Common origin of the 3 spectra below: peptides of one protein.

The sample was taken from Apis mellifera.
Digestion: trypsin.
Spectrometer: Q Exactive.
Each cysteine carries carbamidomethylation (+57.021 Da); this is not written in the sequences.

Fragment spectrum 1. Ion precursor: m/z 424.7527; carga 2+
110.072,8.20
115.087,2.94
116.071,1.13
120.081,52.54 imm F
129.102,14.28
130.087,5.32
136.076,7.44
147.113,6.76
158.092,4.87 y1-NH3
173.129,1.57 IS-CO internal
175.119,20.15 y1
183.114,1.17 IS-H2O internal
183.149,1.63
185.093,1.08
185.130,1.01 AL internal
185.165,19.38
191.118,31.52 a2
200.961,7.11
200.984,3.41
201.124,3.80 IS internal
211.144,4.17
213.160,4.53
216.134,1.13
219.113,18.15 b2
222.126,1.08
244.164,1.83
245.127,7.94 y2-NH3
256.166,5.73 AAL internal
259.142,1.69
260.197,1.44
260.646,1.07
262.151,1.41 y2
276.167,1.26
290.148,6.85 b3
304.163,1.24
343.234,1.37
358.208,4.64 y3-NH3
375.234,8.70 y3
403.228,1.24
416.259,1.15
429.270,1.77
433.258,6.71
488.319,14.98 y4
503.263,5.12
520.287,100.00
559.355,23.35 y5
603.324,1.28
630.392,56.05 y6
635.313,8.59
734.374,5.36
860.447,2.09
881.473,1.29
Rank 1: AFAALISR
How sure: 99%
Alternatives: n/a

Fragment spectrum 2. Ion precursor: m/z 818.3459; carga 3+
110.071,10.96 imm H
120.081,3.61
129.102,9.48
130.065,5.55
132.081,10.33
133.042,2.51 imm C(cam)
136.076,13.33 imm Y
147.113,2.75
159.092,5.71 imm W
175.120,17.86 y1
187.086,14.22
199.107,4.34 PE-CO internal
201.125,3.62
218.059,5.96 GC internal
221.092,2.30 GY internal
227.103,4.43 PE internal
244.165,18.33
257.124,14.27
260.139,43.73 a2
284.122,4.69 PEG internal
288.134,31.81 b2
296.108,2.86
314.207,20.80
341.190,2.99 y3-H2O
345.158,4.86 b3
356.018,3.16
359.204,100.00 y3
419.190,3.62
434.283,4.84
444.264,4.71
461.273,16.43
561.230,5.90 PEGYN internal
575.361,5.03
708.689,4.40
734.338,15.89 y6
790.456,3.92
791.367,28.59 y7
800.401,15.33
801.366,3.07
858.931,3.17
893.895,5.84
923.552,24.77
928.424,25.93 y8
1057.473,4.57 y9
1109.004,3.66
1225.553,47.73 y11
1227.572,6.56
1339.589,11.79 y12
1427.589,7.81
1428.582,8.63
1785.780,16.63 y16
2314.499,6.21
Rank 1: TWGCYPEGYNPAEHGPYDPSR
How sure: 99%
Alternatives: n/a

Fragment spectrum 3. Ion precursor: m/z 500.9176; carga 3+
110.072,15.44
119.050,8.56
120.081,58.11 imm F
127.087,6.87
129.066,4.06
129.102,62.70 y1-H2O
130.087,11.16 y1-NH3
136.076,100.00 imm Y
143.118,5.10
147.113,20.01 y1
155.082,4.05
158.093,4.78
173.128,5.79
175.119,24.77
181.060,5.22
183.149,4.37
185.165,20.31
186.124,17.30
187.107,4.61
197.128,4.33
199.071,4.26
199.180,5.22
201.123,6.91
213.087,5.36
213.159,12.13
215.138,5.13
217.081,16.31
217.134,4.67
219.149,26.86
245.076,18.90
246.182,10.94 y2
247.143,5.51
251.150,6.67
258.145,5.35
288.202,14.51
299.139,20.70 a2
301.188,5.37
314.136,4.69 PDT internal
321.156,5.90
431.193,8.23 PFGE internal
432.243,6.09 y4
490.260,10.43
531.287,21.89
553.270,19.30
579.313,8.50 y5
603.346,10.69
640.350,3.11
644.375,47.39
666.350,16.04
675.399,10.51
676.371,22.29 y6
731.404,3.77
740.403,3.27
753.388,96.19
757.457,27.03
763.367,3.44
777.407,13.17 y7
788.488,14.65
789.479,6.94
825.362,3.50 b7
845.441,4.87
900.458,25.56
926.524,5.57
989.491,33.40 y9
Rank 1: YYGKPDTPFGEVK
How sure: 99%
Alternatives: n/a

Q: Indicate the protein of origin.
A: ATP synthase subunit f, mitochondrial (409930, A0A7M7TF03).

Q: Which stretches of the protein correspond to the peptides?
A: TWGCYPEGYNPAEHGPYDPSR (16-36), YYGKPDTPFGEVK (37-49), AFAALISR (66-73).

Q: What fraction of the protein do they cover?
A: The covered part amounts to 42 of 121 residues (35%).